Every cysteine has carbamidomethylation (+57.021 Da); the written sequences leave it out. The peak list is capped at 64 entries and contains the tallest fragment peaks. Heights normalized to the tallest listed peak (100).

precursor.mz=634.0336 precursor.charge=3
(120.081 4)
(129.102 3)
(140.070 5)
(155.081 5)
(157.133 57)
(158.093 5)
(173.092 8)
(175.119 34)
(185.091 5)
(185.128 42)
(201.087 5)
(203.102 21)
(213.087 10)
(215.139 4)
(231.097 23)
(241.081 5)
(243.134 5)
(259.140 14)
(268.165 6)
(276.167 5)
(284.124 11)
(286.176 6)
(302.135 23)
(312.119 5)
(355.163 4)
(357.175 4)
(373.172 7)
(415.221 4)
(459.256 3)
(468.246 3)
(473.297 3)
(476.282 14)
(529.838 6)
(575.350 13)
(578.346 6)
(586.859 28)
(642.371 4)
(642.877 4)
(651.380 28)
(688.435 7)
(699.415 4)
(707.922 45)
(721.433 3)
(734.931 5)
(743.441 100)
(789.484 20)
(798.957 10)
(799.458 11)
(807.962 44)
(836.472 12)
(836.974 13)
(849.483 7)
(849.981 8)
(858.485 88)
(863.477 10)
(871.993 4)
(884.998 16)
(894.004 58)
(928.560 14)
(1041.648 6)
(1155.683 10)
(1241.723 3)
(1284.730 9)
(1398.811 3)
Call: IATEALENIRTIVSLTR
Chance of being right: 99%
Elemental formula: C82H146N24O27
Precursor error: +0.0 ppm
Intensity explained: 92%
Cleavages seen: 15 of 16
Peak labels: y1 (175.12), y2 (276.17), y4 (476.28), y5 (575.35), y6 (688.44), y7 (789.48), y8^2+ (473.30), y9^2+ (529.84), y10^2+ (586.86), y11^2+ (651.38), y12^2+ (707.92), y13^2+ (743.44), y14^2+ (807.96), y15^2+ (858.49), y16^2+ (894.00), b2 (185.13), b3 (286.18), b4 (415.22), y1-17 (158.09), y2-17 (259.14), y4-17 (459.26), y8-17 (928.56), y9-17 (1041.65), y10-17 (1155.68), y10-17^2+ (578.35), y11-17 (1284.73), y11-18^2+ (642.37), y12-17^2+ (699.42), y13-17^2+ (734.93), y14-18^2+ (798.96), y15-18^2+ (849.48), y16-18^2+ (885.00), b3-18 (268.17), b5-18 (468.25), a2 (157.13), AT-18 internal (155.08), AT internal (173.09), EA internal (201.09), TE-28 internal (203.10), TE-18 internal (213.09), TI internal (215.14), TE internal (231.10), LE internal (243.13), ATE-18 internal (284.12), ATE internal (302.14), LEN internal (357.18), ATEA internal (373.17), y11-18^2+ isotope (642.88), y14-18^2+ isotope (799.46), y15-18^2+ isotope (849.98)

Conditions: Sample conditions: run type: standard. The experiment used HCD for fragmentation. These are synthetic peptides, not a digest.